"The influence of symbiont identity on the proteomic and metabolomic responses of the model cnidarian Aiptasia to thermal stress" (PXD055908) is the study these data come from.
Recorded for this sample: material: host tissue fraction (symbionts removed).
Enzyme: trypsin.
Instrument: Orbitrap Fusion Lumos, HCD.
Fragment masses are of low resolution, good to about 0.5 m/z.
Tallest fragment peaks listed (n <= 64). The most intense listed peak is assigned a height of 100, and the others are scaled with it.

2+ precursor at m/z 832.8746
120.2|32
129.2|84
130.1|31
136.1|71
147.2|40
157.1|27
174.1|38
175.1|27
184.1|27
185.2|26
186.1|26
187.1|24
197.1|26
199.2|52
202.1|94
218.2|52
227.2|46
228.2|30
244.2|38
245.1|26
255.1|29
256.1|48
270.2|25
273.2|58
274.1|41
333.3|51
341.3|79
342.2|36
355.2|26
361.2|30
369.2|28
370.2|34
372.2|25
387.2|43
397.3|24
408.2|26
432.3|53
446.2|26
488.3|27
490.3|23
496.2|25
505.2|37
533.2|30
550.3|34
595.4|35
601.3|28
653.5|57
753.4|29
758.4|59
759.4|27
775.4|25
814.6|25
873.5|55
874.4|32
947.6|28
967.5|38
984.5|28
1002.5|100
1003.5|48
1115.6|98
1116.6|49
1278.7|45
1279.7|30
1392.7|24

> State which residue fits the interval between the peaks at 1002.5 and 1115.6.
The two peaks differ by 113.1; this matches leucine or isoleucine (L/I), residue mass 113.1.

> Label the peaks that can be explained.
147.2 y1, 218.2 y2, 333.3 y3, 432.3 y4, 595.4 y5, 758.4 y6, 873.5 y7, 1002.5 y8, 1115.6 y9, 1278.7 y10, 1392.7 y11, 202.1 b2, 273.2 b3, 387.2 b4, 550.3 b5, 129.2 y1-H2O, 984.5 y8-H2O, 184.1 b2-H2O, 255.1 b3-H2O, 256.1 b3-NH3, 369.2 b4-H2O, 370.2 b4-NH3, 533.2 b5-NH3, 775.4 b7-NH3, 174.1 a2, 136.1 Y immonium, 759.4 y6 M+1, 874.4 y7 M+1, 1003.5 y8 M+1, 1116.6 y9 M+1, 1279.7 y10 M+1

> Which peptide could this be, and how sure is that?
  NSANYLEDYYVDAK, almost certain, 99%

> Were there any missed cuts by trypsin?
Missed cleavages: none.